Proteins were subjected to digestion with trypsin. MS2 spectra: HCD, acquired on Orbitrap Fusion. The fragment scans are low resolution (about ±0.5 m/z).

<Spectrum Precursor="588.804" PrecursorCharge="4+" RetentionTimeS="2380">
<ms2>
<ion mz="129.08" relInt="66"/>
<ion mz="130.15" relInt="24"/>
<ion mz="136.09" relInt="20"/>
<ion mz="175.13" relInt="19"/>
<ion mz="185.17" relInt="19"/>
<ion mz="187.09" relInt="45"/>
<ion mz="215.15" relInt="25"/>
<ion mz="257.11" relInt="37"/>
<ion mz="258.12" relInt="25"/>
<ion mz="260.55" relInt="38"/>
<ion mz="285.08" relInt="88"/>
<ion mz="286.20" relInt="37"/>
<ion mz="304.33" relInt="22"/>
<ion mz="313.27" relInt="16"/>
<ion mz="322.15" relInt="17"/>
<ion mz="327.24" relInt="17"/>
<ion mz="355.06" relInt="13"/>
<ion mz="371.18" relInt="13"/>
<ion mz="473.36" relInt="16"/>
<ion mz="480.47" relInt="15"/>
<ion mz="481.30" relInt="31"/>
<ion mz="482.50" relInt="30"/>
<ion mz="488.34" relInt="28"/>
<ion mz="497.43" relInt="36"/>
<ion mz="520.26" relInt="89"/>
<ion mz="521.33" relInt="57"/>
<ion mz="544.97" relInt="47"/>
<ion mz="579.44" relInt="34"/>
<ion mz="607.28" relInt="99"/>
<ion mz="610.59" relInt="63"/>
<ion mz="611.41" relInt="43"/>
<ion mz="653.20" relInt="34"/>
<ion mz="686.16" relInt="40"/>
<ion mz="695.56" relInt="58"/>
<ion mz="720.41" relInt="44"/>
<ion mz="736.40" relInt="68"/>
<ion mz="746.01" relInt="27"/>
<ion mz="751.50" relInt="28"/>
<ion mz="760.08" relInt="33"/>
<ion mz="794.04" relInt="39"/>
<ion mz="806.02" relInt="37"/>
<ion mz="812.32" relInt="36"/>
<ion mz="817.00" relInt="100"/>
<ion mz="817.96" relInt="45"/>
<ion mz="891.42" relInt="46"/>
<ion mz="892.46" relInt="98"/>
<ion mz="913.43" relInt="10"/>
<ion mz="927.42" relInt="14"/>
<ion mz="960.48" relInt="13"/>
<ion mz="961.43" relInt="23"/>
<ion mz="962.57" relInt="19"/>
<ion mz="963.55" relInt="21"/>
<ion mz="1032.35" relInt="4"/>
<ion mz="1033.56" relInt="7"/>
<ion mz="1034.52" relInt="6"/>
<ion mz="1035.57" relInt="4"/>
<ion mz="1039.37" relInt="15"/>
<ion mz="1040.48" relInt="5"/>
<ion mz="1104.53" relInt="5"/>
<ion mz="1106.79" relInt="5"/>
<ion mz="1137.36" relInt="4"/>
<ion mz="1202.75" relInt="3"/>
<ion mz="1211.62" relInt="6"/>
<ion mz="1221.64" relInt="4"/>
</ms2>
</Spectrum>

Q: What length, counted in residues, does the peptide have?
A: It has 21 residues.

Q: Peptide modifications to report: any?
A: Nope.

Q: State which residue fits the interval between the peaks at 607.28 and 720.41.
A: The interval measures 113.13 and matches leucine or isoleucine (L/I), residue mass 113.08.

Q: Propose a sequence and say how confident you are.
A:
#1 KQDSGHLDLRNPEAALSPTFR	99%

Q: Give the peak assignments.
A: y1 = 175.13 | y2 = 322.15 | y4 = 520.26 | y5 = 607.28 | y6 = 720.41 | y10++ = 544.97 | y11 = 1202.75 | y13++ = 736.40 | y14++ = 794.04 | b2 = 257.11 | b2++ = 129.08 | b6 = 653.20 | b6++ = 327.24 | b13++ = 746.01 | b15++ = 817.00 | b3-NH3 = 355.06 | y5++ or y2-H2O = 304.33

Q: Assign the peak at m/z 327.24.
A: Ion: b6++. m/z: 327.24. Corresponds to the first 6 residues (KQDSGH), charge 2+.

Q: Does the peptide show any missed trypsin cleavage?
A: The missed-cleavage count is 2, with no cut after K1 and R10.

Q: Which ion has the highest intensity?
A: You are looking at b15++ at m/z 817.00, which corresponds to the first 15 residues (KQDSGHLDLRNPEAA), charge 2+.

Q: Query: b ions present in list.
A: b2, b6, b13 and b15.